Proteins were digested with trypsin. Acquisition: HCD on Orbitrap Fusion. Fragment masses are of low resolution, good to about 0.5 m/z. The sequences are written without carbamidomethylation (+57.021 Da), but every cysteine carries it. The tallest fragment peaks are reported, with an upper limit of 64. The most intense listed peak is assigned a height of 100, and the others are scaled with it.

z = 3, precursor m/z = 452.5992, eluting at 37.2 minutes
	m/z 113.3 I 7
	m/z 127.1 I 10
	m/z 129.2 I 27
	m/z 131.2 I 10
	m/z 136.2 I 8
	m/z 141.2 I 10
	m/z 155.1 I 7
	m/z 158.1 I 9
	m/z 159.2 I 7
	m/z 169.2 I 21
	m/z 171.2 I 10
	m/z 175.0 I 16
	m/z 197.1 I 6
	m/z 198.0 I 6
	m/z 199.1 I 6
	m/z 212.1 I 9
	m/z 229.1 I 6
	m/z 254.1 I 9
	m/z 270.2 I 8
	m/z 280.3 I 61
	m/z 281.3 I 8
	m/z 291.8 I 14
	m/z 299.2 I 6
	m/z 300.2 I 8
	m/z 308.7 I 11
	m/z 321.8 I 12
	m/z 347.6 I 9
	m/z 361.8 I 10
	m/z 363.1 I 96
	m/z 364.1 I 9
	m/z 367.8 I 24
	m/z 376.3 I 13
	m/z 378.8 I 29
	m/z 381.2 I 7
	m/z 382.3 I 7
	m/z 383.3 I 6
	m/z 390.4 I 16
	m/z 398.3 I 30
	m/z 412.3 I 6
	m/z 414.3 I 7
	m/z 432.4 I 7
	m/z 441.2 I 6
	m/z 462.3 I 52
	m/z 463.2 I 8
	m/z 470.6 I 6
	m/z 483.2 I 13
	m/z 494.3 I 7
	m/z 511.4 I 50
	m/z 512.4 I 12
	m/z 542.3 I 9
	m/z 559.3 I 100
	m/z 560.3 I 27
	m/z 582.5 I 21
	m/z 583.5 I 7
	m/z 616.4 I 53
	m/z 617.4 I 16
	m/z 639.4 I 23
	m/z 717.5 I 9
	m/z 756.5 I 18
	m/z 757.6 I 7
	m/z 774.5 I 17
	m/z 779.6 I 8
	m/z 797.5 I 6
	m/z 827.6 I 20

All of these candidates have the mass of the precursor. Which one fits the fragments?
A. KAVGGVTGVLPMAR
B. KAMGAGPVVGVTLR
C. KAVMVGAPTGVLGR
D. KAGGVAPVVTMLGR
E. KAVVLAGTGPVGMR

E, KAVVLAGTGPVGMR.

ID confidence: almost certain, 99%
Fragment annotation: 559.3 -> y5, 363.1 -> y3, 280.3 -> y5²⁺, 616.4 -> y6, 462.3 -> y4, 511.4 -> b5, 398.3 -> b4, 560.3 -> y5 M+1, 639.4 -> b7, 582.5 -> b6 or b13-H2O²⁺, 774.5 -> y8, 175.0 -> y1, 617.4 -> y6 M+1, 390.4 -> b9-H2O²⁺, 291.8 -> b6²⁺, 512.4 -> b5 M+1, 308.7 -> y6²⁺, 361.8 -> b8-H2O²⁺, 542.3 -> y5-NH3, 364.1 -> y3 M+1, 717.5 -> y7, 158.1 -> y1-NH3, 463.2 -> y4 M+1, 414.3 -> y9-H2O²⁺, 494.3 -> b5-NH3, 381.2 -> b4-NH3, 299.2 -> b3, 797.5 -> b9